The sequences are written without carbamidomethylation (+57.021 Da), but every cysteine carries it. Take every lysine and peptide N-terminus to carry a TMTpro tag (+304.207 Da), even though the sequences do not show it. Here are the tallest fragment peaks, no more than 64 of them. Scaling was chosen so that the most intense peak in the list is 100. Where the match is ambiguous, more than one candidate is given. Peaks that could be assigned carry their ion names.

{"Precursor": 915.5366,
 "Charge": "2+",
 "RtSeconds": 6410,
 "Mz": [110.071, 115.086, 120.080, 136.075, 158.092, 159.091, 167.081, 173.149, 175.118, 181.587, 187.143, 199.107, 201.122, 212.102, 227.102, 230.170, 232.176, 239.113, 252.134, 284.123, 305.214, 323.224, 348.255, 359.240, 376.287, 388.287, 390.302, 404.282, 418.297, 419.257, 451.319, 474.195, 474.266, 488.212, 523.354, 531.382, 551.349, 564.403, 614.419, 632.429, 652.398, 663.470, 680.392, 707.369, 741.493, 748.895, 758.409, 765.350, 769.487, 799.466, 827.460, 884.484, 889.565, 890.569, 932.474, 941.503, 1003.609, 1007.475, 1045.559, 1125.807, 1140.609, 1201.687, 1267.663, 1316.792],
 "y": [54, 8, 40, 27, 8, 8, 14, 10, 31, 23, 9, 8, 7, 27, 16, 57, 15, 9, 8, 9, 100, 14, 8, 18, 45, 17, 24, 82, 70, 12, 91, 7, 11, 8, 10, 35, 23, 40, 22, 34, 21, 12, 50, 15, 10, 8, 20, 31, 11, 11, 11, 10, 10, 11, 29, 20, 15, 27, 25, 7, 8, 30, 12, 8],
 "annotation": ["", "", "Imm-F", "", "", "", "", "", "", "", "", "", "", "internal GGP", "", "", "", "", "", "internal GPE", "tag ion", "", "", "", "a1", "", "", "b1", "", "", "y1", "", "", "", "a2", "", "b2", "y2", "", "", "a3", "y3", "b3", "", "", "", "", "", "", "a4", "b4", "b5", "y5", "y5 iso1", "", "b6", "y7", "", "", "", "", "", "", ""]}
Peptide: VFEFGGPEVLK
Chance of being right: 99%
Molecular formula: C75[13C]14H138N14[15N]4O22 | Mass error: +0.1 ppm | Explained intensity: 43% | Bonds covered: 9 of 10 | Protein match: Quinone oxidoreductase (Cryz, P47199) | Protein positions: 13-23 | Measured neutral mass: 1829.059 Da

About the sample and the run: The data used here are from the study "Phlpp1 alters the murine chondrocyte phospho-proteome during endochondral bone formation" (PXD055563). The biological source of the sample is Mus musculus. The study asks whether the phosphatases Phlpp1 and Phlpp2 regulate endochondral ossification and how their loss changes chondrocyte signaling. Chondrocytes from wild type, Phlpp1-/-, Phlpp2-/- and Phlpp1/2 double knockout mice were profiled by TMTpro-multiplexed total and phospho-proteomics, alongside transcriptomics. Sample conditions: material: chondrocytes; extract: total protein (unenriched); fraction: 11. Peptides were generated by digestion with trypsin. These spectra were measured on Orbitrap Fusion Lumos.